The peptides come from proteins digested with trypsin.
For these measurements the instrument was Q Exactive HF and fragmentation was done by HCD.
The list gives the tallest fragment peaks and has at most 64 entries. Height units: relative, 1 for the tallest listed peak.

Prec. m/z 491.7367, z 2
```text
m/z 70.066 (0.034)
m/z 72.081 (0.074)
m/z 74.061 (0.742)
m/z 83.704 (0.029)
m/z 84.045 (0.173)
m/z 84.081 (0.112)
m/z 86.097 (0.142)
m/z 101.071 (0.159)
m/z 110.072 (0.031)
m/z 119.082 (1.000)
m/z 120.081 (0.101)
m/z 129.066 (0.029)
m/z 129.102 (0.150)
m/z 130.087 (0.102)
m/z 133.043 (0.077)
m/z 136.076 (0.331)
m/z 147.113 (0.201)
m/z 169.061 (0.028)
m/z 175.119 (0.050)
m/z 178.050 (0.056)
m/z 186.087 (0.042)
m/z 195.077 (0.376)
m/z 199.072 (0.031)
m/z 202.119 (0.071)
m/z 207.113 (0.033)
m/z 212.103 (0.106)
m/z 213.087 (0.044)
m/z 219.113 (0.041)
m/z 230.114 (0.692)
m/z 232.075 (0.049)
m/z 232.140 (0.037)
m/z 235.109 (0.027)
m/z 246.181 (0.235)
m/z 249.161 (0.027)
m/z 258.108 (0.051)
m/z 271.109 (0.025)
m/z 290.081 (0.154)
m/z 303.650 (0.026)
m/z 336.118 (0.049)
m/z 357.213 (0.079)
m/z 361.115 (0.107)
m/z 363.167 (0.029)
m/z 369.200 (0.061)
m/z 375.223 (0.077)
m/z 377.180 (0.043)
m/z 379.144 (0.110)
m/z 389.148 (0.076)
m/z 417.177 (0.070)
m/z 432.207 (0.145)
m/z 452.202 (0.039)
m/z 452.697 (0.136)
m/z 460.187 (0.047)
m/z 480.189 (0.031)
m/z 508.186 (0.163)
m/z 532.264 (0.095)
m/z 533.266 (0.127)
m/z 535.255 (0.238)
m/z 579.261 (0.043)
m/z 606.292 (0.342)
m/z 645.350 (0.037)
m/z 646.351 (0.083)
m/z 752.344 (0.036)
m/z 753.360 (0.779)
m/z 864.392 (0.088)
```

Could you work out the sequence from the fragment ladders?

The precursor sits at m/z 491.7367 with charge 2+, so the neutral mass is 981.459 Da.

y series, reading in from the C-terminus, initial value water plus a proton (19.018):
y1 147.113: +128.095 = K
y2 246.181: +99.068 = V
y3 375.223: +129.042 = E
y4 535.255: +160.032 = C(+57.02)
y5 606.292: +71.037 = A
y6 753.360: +147.068 = F
Going from the last y ion to the whole peptide (MH+): 229.11 = a gap that could be Q + T

The b ions, taken from the N-terminus, build up from a proton (1.007):
b2 230.114: +229.107 = a gap that could be Q + T
b3 377.180: +147.066 = F

Partial sequence: (229.107 Da)FAC[+57.0215]EVK.

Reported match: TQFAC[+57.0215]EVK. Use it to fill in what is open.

TQ accounts for the 229.107 gap (calc. 229.106).
Its calculated mass is 981.459 Da, and the precursor gives 981.459.

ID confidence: confident
Fragment assignments: 147.11 y1; 246.18 y2; 375.22 y3; 535.26 y4; 606.29 y5; 303.65 y5++; 753.36 y6; 230.11 b2; 377.18 b3; 129.10 y1-H2O; 130.09 y1-NH3; 357.21 y3-H2O; 864.39 y7-NH3; 432.21 y7-H2O++; 212.10 b2-H2O; 213.09 b2-NH3; 74.06 a1; 202.12 a2; 219.11 internal-FA; 232.08 internal-AC[+57.0215]; 290.08 internal-C[+57.0215]E; 361.12 internal-AC[+57.0215]E; 379.14 internal-FAC[+57.0215]; 389.15 internal-C[+57.0215]EV; 460.19 internal-AC[+57.0215]EV; 508.19 internal-FAC[+57.0215]E; 72.08 imm V; 84.05 imm E-H2O; 84.08 imm K-NH3; 101.07 imm Q; 120.08 imm F; 133.04 imm C(cam)